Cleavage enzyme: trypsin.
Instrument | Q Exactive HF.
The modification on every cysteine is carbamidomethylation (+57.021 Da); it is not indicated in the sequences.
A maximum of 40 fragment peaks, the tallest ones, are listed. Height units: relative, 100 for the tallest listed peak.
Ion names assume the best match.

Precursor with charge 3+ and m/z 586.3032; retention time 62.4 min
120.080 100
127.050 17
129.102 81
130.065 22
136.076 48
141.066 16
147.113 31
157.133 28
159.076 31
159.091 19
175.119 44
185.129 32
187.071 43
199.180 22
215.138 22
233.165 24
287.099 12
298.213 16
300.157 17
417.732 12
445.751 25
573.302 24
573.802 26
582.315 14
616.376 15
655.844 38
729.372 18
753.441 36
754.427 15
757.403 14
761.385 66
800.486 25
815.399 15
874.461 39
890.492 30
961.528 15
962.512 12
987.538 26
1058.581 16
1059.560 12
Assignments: 120.080 = Imm-F | 159.076 = a2 | 159.091 = Imm-W | 175.119 = y1 | 187.071 = b2 | 215.138 = int LT | 300.157 = b3 | 445.751 = y7^2 | 573.302 = y9-H2O^2 | 573.802 = y9-NH3^2 | 582.315 = y9^2 | 616.376 = y5 | 655.844 = y10^2 | 729.372 = y11^2 | 753.441 = y6 | 890.492 = y7 | 961.528 = y8
Hits: {"GELFFW(ox)AHHQLTVR": "90%"}
Elemental formula: C83H117N23O20; Error: +1.8 ppm; Matched intensity: 46%; Backbone bonds with an ion: 9 of 13; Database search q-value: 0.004; Observed mass: 1755.888 Da